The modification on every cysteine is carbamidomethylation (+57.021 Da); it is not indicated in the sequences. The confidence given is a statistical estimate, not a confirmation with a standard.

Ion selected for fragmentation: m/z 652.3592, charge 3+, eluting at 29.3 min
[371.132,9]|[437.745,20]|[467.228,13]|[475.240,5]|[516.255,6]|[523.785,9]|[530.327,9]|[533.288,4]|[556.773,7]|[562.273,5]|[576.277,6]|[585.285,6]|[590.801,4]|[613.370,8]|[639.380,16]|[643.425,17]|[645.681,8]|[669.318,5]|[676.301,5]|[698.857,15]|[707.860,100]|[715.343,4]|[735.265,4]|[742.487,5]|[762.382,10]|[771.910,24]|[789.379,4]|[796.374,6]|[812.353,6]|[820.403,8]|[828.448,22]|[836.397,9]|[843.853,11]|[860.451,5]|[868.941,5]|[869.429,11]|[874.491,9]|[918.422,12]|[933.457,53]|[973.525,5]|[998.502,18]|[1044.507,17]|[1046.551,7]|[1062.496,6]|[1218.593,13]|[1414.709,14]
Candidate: WLLKPVGDGDTRHIGYK 0.90
Mods: none
Monoisotopic mass: 1954.0425 Da
Explained intensity: 40%
Bond coverage: 6 of 16
Precursor neutral mass: 1954.056 Da
Stretches of unproven order: W1-L2, P5-V6, G7-D8, G9-D10, T11-K17
Assigned peaks: [(707.860, "y13(2+)"), (771.910, "y14(2+)"), (828.448, "y15(2+)"), (437.745, "y7(2+)"), (698.857, "y13-H2O(2+)"), (1414.709, "y13"), (1218.593, "y11"), (874.491, "y7"), (1046.551, "y9")]

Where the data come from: Derived from Arabidopsis thaliana. Recorded for this sample: strain: Col-0; time: 2.5 weeks growth; medium: soil, 16 hour photoperiod. The enzyme used for digestion was trypsin. For these measurements the instrument was Q Exactive.